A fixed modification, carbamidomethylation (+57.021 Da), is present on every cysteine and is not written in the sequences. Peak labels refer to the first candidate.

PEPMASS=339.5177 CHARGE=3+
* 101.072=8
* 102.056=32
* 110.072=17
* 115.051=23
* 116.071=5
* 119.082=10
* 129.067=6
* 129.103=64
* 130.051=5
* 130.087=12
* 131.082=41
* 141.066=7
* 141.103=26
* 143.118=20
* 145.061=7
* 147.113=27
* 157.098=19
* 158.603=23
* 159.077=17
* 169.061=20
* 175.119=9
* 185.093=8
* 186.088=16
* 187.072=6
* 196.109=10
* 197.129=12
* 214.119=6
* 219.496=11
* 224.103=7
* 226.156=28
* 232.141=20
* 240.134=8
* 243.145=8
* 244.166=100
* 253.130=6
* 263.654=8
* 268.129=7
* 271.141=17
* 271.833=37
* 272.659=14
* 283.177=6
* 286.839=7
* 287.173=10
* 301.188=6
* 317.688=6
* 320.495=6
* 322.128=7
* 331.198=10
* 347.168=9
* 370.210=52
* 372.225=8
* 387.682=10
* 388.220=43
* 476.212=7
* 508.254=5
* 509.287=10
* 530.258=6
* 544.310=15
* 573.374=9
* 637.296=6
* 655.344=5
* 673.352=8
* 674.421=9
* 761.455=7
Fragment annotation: 147.113 -> y1; 244.166 -> y2; 331.198 -> y3; 388.220 -> y4; 544.310 -> y6; 272.659 -> y6++; 673.352 -> y7; 530.258 -> b4; 129.103 -> y1-H2O; 130.087 -> y1-NH3; 226.156 -> y2-H2O; 157.098 -> y3-H2O++; 370.210 -> y4-H2O; 263.654 -> y6-H2O++; 655.344 -> y7-H2O; 214.119 -> internal GVG; 102.056 -> Imm-E
Best match: TK[GG]EGVGSPK
Estimated confidence: confident
PTMs: a diglycine remnant of ubiquitin on K2
Elemental formula: C42H73N13O16
Theoretical neutral mass: 1015.5298 Da
Explained intensity: 45%
Bond coverage: 7 of 8
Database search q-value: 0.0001
Protein: E3 ubiquitin-protein ligase UBR4 (UBR4, Q5T4S7)
Measured neutral mass: 1015.531 Da

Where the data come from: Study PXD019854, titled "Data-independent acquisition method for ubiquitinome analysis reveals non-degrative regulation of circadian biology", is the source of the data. In terms of species, the sample is from Homo sapiens. Enzyme used for proteolysis: trypsin. The peptide ions were fragmented by HCD; the mass spectrometer was Q Exactive.